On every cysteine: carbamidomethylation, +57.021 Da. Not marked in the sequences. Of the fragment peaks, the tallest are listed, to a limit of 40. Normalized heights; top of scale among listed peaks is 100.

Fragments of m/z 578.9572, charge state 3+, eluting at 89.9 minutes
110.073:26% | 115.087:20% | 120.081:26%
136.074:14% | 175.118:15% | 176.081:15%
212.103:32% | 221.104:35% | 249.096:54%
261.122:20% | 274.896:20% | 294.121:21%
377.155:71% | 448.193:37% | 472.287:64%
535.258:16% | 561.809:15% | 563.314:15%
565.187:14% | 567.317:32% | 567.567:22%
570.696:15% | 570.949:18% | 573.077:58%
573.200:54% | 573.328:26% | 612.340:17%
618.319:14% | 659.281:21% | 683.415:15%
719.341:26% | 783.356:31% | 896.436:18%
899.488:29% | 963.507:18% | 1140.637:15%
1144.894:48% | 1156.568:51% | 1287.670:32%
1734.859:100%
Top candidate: (-17.03)-QHQAPNISEM(+15.99)KPVTR
How sure: 0.99
Modified residues: cyclisation to pyroglutamate on the N-terminus and oxidation on M10
Elemental formula: C73H119N23O24S
Calculated mass: 1733.8519 Da
Share of listed intensity explained: 43%
Bond coverage: 7 of 14
Neutral mass: 1733.850 Da
Stretches of unproven order: Q1-H2, P5-N6, S8-K11, P12-T14
Annotation: 175.118 y1, 472.287 y4, 963.507 y8, 1287.670 y11, 249.096 b2, 377.155 b3, 448.193 b4, 659.281 b6, 683.415 y6-CH4SO, 899.488 y8-CH4SO, 221.104 a2, 1734.859 parent, 110.073 Imm-H

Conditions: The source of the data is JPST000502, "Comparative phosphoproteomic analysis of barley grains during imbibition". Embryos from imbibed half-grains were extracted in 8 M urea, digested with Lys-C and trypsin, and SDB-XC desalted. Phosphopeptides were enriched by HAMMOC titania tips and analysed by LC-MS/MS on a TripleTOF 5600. Sample details: organism: Hordeum vulgare; strain: Golden Promise; material: embryo; extract: phosphopeptide enrichment (HAMMOC, titania). The enzyme used for digestion was trypsin. Data acquired on TripleTOF 5600.